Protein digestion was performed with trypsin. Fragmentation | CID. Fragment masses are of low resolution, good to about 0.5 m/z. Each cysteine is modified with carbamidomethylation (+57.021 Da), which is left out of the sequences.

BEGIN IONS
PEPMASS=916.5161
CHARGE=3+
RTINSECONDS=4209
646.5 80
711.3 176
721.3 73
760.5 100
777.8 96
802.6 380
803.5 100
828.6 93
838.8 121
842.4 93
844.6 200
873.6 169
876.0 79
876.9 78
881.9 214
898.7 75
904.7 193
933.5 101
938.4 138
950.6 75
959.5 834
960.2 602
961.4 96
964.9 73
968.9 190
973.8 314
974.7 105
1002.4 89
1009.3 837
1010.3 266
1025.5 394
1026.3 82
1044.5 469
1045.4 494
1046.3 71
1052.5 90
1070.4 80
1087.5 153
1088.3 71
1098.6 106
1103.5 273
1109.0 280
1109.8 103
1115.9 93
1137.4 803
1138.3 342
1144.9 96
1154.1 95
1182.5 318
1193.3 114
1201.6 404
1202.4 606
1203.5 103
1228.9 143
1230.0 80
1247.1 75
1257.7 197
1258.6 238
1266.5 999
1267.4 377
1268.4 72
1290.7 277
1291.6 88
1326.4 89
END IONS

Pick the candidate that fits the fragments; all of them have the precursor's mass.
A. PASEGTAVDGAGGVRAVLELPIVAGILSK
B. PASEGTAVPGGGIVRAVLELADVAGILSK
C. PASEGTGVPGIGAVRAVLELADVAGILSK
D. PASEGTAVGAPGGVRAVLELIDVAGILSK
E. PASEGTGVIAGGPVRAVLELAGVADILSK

Candidate E, PASEGTGVIAGGPVRAVLELAGVADILSK.

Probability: 99%
Annotated peaks: 1201.6 b26++; 1025.5 y21++; 802.6 y8; 1182.5 y25++; 973.8 b21++; 1103.5 y23++; 1257.7 b27++; 904.7 y18++; 968.9 y20++; 873.6 y9; 1228.9 y12; 938.4 b20++; 933.5 y19++; 760.5 b17++; 803.5 y8 isotope; 1144.9 b25++ or y24-H2O++; 1154.1 y24++; 1002.4 b22++; 1230.0 y12 isotope; 876.0 y17++; 1247.1 y26++